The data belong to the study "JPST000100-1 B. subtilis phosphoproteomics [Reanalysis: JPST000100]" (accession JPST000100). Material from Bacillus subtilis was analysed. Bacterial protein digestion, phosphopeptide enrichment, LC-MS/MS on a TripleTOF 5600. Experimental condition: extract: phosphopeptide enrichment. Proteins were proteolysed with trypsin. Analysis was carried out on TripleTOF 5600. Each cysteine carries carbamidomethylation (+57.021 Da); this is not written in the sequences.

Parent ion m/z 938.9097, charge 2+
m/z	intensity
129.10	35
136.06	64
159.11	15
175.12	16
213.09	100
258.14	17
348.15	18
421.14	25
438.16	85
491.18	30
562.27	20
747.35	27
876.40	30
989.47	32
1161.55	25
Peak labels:
y1: 175.12
int(PD): 213.09
b4-NH3: 421.14
b4: 438.16
int(PDYD): 491.18
y4: 562.27
y6: 747.35
y7: 876.40
y8: 989.47
y10: 1161.55
Candidate: (-17.03)-QNPDYDTALEANYHSR
Certainty: 0.90
Chemical formula: C80H113N23O30
Precursor mass error: +1.3 ppm
Matched intensity: 72%
Backbone bonds with an ion: 7 of 15
Protein match: Putative phage-related protein YobO (yobO, O34433)
Location: 724-739
Protein's organism: Bacillus subtilis
Residues whose order the peaks leave open: Q1-D4, Y5-D6, T7-A8, A11-N12, Y13-S15